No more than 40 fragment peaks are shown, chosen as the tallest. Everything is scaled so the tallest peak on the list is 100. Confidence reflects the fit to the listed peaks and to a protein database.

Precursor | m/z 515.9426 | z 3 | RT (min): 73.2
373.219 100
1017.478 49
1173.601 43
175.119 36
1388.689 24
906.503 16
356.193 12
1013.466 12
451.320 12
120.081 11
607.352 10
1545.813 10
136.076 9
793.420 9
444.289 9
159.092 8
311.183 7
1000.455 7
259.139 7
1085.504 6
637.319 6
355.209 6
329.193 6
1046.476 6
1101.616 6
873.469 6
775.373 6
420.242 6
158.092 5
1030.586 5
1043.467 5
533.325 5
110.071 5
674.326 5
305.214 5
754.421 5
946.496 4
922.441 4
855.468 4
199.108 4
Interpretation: (+304.21)-RYFTWDPTR
P(correct): 99%
PTMs: a TMTpro tag on the N-terminus; Precursor mass error: -0.1 ppm; Matched intensity: 59%; Protein match: Neutral alpha-glucosidase AB (Ganab, Q8BHN3); Protein positions: 437-445; Taxon: Mus musculus; Order taken from the database: W5-D6, P7-T8
Labelled peaks: y(1) at 175.119, y(3) at 373.219, y(5) at 674.326, y(6) at 775.373, y(7) at 922.441, y(8) at 1085.504, b(6) at 1173.601, y(1)-NH3 at 158.092, y(2)-NH3 at 259.139, y(3)-H2O at 355.209, y(3)-NH3 at 356.193, b(2)-NH3 at 607.352, b(3)-NH3 at 754.421, b(4)-NH3 at 855.468, parent at 1545.813, PT internal at 199.108, immonium F at 120.081, immonium Y at 136.076, immonium W at 159.092, tag ion at 305.214

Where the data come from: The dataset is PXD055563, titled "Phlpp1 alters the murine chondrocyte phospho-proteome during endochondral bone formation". The sample comes from Mus musculus. The sample: material: chondrocytes; extract: total protein (unenriched); fraction: 01. Digestion of the proteins employed trypsin. MS instrument: Orbitrap Fusion Lumos.